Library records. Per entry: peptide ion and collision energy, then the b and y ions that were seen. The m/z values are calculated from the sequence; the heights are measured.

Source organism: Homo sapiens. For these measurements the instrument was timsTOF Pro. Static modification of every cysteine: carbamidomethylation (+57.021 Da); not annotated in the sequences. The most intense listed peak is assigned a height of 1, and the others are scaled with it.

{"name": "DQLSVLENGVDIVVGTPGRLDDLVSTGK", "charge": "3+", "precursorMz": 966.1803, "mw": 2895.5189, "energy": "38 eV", "mz": [244.09,305.18,357.18,444.21,491.28,543.28,604.37,629.34,656.36,708.38,785.40,807.45,863.99,899.45,921.50,956.47,999.55,1055.54,1056.57,1121.09,1160.63,1177.63,1227.17,1270.68,1327.22], "RelativeIntensity": [0.60,0.73,0.60,0.67,0.71,0.70,0.79,0.91,0.59,0.79,0.29,0.43,0.77,0.51,0.94,0.17,0.70,0.43,1.00,0.63,0.67,0.79,0.41,0.65,0.16], "ann": ["b2","y3","b3","b4","y5","b5","y6","y12²⁺","b6","y14²⁺","b7","y16²⁺","y17²⁺","b8","y18²⁺","b9","y20²⁺","b10","y21²⁺","y22²⁺","y11","y23²⁺","y24²⁺","y25²⁺","y26²⁺"]}

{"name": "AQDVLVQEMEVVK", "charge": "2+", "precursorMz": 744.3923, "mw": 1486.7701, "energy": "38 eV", "mz": [200.10,315.13,345.25,414.20,527.28,605.33,626.35,734.38,862.43,961.50,1074.59,1173.65,1288.68], "RelativeIntensity": [1.00,0.89,0.80,0.46,0.65,0.63,0.59,0.62,0.43,0.61,0.53,0.35,0.42], "ann": ["b2","b3","y3","b4","b5","y5","b6","y6","y7","y8","y9","y10","y11"]}

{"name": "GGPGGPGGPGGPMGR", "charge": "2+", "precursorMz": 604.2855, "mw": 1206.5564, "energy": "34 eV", "mz": [326.15,363.18,671.33,728.35,882.43,939.45,1033.45], "RelativeIntensity": [0.73,0.74,0.90,0.55,0.47,1.00,0.73], "ann": ["b5","y3","y7","y8","y10","y11","b14"]}

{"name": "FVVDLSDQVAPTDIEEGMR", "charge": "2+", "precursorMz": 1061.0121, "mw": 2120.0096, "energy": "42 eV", "mz": [247.14,346.21,461.24,492.22,574.32,621.27,661.36,734.35,776.38,849.38,904.44,950.42,1003.51,1047.48,1074.55,1118.51,1217.58,1272.65,1345.64,1387.67,1460.67,1547.70,1660.78], "RelativeIntensity": [0.51,0.48,0.38,0.66,0.66,0.24,0.24,0.17,0.35,0.27,0.97,0.45,1.00,0.56,0.77,0.86,0.27,0.29,0.06,0.45,0.12,0.06,0.16], "ann": ["b2","b3","b4","y4","b5","y5","b6","y6","b7","y7","b8","y8","b9","y9","b10","y10","y11","b12","y12","b13","y13","y14","y15"]}

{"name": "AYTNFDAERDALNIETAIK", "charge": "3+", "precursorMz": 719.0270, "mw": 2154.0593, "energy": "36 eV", "mz": [331.23,336.16,722.39,779.91,788.45,853.44,910.46,960.99,972.57], "RelativeIntensity": [0.61,0.64,0.59,0.66,0.23,0.63,1.00,0.27,0.38], "ann": ["y3","b3","y13²⁺","y14²⁺","y7","y15²⁺","y16²⁺","y17²⁺","y9"]}

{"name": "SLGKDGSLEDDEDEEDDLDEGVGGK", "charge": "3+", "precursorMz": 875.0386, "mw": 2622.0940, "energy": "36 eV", "mz": [661.32,758.40,810.33,868.83,889.43,1004.45,1103.94,1117.50,1181.98], "RelativeIntensity": [0.51,1.00,0.89,0.77,0.53,0.45,0.43,0.43,0.41], "ann": ["y7","b8","b15²⁺","y16²⁺","y9","y10","b20²⁺","b11","b22²⁺"]}

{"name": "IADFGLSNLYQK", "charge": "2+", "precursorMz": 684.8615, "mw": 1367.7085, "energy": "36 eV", "mz": [300.16,438.23,447.22,504.25,551.32,665.36,752.39,818.40,865.48,922.50,1069.57,1184.59], "RelativeIntensity": [0.58,1.00,0.55,0.13,0.36,0.32,0.32,0.16,0.42,0.47,0.36,0.14], "ann": ["b3","y3","b4","b5","y4","y5","y6","b8","y7","y8","y9","y10"]}

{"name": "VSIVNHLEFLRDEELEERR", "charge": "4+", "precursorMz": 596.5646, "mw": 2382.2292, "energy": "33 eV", "mz": [300.19,331.22,650.36,672.85,746.38,841.43,867.44,1042.53,1075.50], "RelativeIntensity": [0.64,0.38,0.18,0.47,0.58,0.50,1.00,0.53,0.27], "ann": ["b3","y2","b6","y10²⁺","y11²⁺","b14²⁺","y13²⁺","y16²⁺","y8"]}

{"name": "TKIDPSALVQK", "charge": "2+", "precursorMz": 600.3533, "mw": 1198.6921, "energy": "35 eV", "mz": [343.23,458.26,487.32,555.31,558.36,742.45,826.47,857.47,925.54,970.56], "RelativeIntensity": [1.00,0.96,0.82,0.54,0.48,0.85,0.50,0.87,0.71,0.89], "ann": ["b3","b4","y4","b5","y5","y7","b8","y8","b9","y9"]}

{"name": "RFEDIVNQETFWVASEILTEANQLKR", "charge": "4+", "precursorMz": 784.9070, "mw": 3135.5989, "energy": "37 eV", "mz": [548.25,658.40,661.33,701.39,729.44,736.91,760.40,786.44,858.48,874.44,879.48,953.02,1072.61,1185.69], "RelativeIntensity": [0.33,0.48,0.51,0.85,0.62,0.83,0.74,0.60,0.31,0.40,0.44,1.00,0.36,0.06], "ann": ["b4","y5","b5","y12²⁺","y6","y13²⁺","b6","y14²⁺","y7","b7","y15²⁺","y16²⁺","y9","y10"]}

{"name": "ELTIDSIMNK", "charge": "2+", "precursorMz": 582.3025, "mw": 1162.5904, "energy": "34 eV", "mz": [392.20,505.28,592.31,659.32,707.34,820.42,903.45,921.47], "RelativeIntensity": [1.00,0.67,0.50,0.56,0.70,0.28,0.35,0.37], "ann": ["y3","y4","y5","b6","y6","y7","b8","y8"]}

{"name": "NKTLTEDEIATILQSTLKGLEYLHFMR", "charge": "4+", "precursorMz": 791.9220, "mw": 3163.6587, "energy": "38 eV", "mz": [344.19,433.72,453.23,457.28,558.28,590.29,647.34,687.37,703.37,703.88,797.92,802.39,861.95,866.43,918.50,931.44,975.04,995.48,1025.56,1029.06,1044.52,1061.08,1108.56,1115.56,1117.62,1165.58,1216.61], "RelativeIntensity": [0.36,1.00,0.21,0.50,0.67,0.31,0.31,0.55,0.52,0.33,0.50,0.39,0.51,0.28,0.75,0.35,0.37,0.43,0.38,0.35,0.32,0.32,0.31,0.15,0.57,0.32,0.31], "ann": ["b3","y6²⁺","y3","b4","b10²⁺","y4","y10²⁺","b6","y5","y11²⁺","y13²⁺","b7","y14²⁺","y6","y15²⁺","b8","y16²⁺","y7","y17²⁺","b19²⁺","b9","y18²⁺","y8","b10","y19²⁺","y9","b11"]}

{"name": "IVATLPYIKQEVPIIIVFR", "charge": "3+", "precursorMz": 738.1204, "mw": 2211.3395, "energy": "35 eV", "mz": [284.20,322.19,385.24,429.28,498.33,534.34,628.87,647.42,671.42,678.40,726.93,760.51,857.56,858.02,871.53,914.56,956.63,1000.60,1050.14,1085.67,1213.73,1256.72,1341.83], "RelativeIntensity": [0.46,0.54,0.62,0.06,0.51,0.91,0.75,0.60,0.70,0.06,0.06,0.34,0.60,0.54,0.45,0.23,0.60,1.00,0.72,0.35,0.29,0.48,0.44], "ann": ["b3","y2","b4","y7²⁺","b5","y4","b11²⁺","y5","y11²⁺","b12²⁺","b13²⁺","y6","y7","y14²⁺","b8","y15²⁺","y8","y17²⁺","y18²⁺","y9","y10","b11","y11"]}